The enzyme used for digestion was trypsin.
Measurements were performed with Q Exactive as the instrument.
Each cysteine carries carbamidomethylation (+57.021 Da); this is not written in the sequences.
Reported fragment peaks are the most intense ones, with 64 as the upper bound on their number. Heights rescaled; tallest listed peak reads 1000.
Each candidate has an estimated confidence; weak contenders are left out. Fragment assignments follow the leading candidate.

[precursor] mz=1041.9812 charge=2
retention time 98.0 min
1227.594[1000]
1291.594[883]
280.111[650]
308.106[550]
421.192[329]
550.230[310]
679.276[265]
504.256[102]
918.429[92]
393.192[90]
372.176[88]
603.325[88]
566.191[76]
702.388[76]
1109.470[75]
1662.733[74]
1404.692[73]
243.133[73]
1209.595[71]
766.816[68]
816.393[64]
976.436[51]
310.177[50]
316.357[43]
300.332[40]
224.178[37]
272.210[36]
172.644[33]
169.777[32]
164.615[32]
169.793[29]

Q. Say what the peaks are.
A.
310.18 → y2 +YK
504.26 → y4 +GH
603.33 → y5 +V
702.39 → y6 +V
1291.59 → y11
1404.69 → y12 +I
308.11 → b2 +CF
421.19 → b3 +I
550.23 → b4 +E
679.28 → b5 +E
1227.59 → y11-CH4SO
280.11 → a2
393.19 → a3
243.13 → internal IE
372.18 → internal IEE

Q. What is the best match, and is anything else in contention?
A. CFIEEIPDETM[Oxidation]VVGHYK
Confidence: almost certain, 99%
Alternative assignments: -

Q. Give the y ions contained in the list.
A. y2, y4, y5, y6, y11 and y12.

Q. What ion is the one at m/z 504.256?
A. The ion y4 gives the peak at m/z 504.256; it corresponds to the last 4 residues (GHYK), charge 1+.

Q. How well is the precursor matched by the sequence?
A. Theoretical m/z 1041.9792; mass error +1.9 ppm.